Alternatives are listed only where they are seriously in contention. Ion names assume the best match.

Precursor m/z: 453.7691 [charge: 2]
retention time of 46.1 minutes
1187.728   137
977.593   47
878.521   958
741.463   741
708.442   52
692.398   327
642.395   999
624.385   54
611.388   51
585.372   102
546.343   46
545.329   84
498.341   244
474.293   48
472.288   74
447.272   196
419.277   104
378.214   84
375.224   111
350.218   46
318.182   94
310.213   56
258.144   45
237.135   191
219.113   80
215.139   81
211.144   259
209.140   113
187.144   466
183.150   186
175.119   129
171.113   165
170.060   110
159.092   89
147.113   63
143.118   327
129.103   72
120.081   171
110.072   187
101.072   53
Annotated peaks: 147.113 [y1] | 375.224 [y3] | 474.293 [y4] | 545.329 [y5] | 692.398 [y6] | 215.139 [b2] | 129.103 [y1-18] | 258.144 [y2-18] | 187.144 [a2] | 120.081 [F immonium]
Best hit: TLFAVVEK, 99%
Formula: C43H71N9O12; Precursor error: +1.6 ppm; Intensity explained: 20%; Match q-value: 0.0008; Source protein: Threonylcarbamoyladenosine tRNA methylthiotransferase MtaB (mtaB, A0A0B7GZC5); Observed mass: 905.524 Da; Stretches of unproven order: T1-L2, V6-E7
Probably co-isolated: VAPLVHVGSPLIR/3 at m/z 453.28, with 171.113 [b2] | 175.119 [y1] | 498.341 [y4] | 585.372 [y5] | 642.395 [y6] | 741.463 [y7] | 878.521 [y8] | 977.593 [y9] | 1187.728 [y11]

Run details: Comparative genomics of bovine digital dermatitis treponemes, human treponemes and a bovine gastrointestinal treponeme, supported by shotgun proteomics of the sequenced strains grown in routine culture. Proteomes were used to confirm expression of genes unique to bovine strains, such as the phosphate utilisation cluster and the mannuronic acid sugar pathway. The protease here was trypsin. Measured on Q Exactive.